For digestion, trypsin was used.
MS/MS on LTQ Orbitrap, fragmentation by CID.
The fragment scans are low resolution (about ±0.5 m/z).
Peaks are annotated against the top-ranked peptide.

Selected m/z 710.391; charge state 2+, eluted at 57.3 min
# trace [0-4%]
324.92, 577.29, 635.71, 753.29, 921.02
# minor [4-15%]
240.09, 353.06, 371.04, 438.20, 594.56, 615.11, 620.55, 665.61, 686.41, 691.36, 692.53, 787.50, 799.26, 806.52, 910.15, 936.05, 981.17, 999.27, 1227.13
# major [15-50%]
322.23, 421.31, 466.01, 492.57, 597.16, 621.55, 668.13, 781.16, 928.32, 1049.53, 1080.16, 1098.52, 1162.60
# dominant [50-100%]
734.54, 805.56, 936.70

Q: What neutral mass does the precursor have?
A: 1418.767 Da; that is (m/z − 1.00728) times 2.

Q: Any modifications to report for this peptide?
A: No modifications to list.

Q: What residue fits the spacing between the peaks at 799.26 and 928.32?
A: Observed 129.06, residue mass 129.04, matched to glutamate (E).

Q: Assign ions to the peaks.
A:
240.09,b2-H2O
322.23,y2
353.06,b3-H2O
371.04,b3
421.31,y3
492.57,y4
597.16,b5-H2O
615.11,b5
621.55,y5
686.41,b6
734.54,y6
787.50,y7-H2O
799.26,b7
805.56,y7
806.52,y7 iso1
928.32,b8
936.70,y8
1049.53,y9
1098.52,b10
1162.60,y10

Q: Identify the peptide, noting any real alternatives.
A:
1. EQLLMAIEAVFR [0.99]